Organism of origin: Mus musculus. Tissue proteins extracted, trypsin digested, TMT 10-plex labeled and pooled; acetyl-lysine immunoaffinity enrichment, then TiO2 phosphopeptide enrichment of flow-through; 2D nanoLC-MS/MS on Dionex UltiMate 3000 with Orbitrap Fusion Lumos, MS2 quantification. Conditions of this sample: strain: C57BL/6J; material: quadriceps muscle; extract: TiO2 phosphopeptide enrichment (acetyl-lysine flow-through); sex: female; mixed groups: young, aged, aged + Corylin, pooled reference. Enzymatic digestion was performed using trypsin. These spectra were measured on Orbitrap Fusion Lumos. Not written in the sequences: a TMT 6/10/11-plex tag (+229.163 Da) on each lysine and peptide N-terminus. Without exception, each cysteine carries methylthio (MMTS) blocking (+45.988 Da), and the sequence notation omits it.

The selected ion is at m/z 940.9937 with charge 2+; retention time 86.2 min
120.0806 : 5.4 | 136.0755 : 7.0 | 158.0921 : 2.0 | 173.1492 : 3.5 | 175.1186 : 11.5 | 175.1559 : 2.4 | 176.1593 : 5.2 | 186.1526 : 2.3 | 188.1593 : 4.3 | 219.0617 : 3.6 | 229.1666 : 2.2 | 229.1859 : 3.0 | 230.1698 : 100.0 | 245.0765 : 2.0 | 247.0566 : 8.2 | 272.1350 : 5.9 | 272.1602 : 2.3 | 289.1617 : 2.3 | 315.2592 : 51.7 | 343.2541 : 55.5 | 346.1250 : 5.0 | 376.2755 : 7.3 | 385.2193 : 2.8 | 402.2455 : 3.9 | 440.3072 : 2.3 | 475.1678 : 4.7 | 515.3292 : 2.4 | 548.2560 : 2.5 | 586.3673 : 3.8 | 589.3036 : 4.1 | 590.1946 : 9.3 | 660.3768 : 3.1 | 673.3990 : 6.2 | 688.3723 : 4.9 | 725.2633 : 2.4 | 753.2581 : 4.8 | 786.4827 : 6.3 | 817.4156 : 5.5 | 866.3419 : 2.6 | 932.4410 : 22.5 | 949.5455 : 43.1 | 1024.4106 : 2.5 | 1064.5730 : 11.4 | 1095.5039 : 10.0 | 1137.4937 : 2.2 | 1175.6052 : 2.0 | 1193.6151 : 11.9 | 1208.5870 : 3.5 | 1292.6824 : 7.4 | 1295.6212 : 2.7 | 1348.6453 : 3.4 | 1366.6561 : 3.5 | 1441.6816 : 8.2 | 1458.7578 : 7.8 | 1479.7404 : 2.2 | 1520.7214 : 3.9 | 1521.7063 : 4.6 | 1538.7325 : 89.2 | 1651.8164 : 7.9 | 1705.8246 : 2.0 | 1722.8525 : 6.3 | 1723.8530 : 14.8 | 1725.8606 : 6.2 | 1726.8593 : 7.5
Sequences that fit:
1. LPCVEDYLSAILNR 0.99
PTMs: only the fixed ones
Formula: C80[13C]4H138N19[15N]O24S2
Monoisotopic mass: 1879.9739 Da
Precursor mass error: -0.5 ppm
Bonds covered: 13 of 13
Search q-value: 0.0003
Protein: Albumin (Alb, P07724)
Position in protein: 470-483
Fragment matches:
ion	m/z
intact tag	230.1698
y13	1538.7325
b1	343.2541
a1	315.2592
y8	949.5455
b6	932.4410
y10	1193.6151
y1	175.1186
y9	1064.5730
b7	1095.5039
int. PCVED	590.1946
y12	1441.6816
int. PC	247.0566
y11	1292.6824
Y immonium	136.0755
y7	786.4827
y6	673.3990
y2-17	272.1350
b5	817.4156
int. PCV	346.1250
b4	688.3723
int. PCVEDY	753.2581
int. PCVE	475.1678
y13-17	1521.7063
b3	589.3036
y13-18	1520.7214
y3	402.2455
y5	586.3673
int. PC-28	219.0617
b8	1208.5870
b10	1366.6561
b10-18	1348.6453
a4	660.3768
y3-17	385.2193
b9	1295.6212
y4	515.3292
int. LSA	272.1602
y2	289.1617
b2	440.3072
b11	1479.7404
int. ED	245.0765
y10-18	1175.6052
y1-17	158.0921